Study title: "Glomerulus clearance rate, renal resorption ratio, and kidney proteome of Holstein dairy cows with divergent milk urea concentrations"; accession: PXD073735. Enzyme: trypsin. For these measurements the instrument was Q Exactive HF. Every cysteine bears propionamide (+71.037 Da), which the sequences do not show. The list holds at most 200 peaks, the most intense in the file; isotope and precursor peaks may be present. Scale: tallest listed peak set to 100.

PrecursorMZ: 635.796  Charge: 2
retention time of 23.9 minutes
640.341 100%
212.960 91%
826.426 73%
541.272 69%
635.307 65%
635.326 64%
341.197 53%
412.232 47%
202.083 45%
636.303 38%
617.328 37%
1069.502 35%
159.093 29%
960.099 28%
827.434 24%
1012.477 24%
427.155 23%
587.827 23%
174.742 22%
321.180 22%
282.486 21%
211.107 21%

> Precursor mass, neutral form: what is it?
Applying (m/z − 1.00728) × 2 yields 1269.577 Da.

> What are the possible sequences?
SNGDAWVEAHGK
Conf.: 99%

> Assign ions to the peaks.
159.093 imm W, 202.083 b2, 341.197 y3, 412.232 y4, 427.155 b5-H2O, 541.272 y5, 640.341 y6, 826.426 y7, 827.434 y7 iso1, 1012.477 y9, 1069.502 y10

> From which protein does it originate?
Stress-70 protein, mitochondrial (HSPA9, Q3ZCH0), residues 148 to 159.

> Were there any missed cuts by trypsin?
No missed sites.